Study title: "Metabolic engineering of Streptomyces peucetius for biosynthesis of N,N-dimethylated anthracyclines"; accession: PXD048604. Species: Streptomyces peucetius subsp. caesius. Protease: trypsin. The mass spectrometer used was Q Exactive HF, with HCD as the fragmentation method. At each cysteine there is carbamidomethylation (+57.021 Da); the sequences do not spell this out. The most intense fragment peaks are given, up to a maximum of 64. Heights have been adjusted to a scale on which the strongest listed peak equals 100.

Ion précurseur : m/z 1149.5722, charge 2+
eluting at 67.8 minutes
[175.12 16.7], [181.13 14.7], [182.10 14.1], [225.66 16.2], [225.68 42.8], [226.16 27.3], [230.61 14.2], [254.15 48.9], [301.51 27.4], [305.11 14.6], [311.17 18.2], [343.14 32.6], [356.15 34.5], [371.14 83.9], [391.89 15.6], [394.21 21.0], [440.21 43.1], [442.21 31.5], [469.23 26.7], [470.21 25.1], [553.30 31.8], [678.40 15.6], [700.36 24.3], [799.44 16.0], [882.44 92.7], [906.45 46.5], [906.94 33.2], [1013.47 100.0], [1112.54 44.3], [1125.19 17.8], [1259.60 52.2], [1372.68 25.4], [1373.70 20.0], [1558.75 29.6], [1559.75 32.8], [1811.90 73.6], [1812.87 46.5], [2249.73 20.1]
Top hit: CNLVPGVGELFVMPTYTTSGR
Confidence: 90%
Chemical formula: C101H160N26O31S2
Mass error: +5.0 ppm
Matched intensity: 61%
Bonds covered: 8 of 20
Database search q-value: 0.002
Peak identities: 175.12 (y1); 882.44 (y8); 1013.47 (y9); 1112.54 (y10); 1259.60 (y11); 1372.68 (y12); 1558.75 (y14); 1811.90 (y17); 906.45 (y17^2+); 371.14 (b3-17); 469.23 (b4-18); 470.21 (b4-17); 254.15 (VPG internal); 311.17 (PGVG internal); 440.21 (PGVGE internal); 553.30 (PGVGEL internal); 1559.75 (y14 isotope)